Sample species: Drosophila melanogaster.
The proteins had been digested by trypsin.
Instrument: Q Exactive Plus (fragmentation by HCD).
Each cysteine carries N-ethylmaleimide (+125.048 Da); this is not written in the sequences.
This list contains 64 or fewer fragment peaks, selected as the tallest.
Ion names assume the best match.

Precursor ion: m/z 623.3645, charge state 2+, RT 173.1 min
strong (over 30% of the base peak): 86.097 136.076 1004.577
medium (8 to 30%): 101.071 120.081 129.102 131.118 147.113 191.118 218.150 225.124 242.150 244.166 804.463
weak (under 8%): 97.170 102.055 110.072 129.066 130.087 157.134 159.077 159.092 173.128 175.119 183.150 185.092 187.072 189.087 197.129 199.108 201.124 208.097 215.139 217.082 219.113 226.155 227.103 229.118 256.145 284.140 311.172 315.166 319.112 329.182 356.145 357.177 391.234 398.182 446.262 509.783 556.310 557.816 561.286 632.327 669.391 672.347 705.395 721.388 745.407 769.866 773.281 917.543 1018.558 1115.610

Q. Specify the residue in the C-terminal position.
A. K, that is, lysine.

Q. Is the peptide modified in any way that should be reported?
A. No, nothing to report.

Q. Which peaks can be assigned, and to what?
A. 147.113 y1 +K | 244.166 y2 +P | 391.234 y3 +F | 705.395 y6 +NSL | 804.463 y7 +V | 917.543 y8 +I | 1004.577 y9 +S | 242.150 b2 +LQ | 329.182 b3 +S | 129.102 y1-H2O | 130.087 y1-NH3 | 226.155 y2-H2O | 1115.610 y10-NH3 | 557.816 y10-H2O++ | 225.124 b2-NH3 | 311.172 b3-H2O | 173.128 internal-SI-CO | 201.124 internal-SI | 315.166 internal-NSL | 86.097 L/I immonium | 101.071 Q immonium | 120.081 F immonium

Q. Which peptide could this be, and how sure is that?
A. LQSIVNSLFPK - 99%

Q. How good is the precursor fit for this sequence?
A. The mass error is +1.3 ppm, as the calculated m/z is 623.3637.

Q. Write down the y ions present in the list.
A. y1, y2, y3, y6, y7, y8 and y9.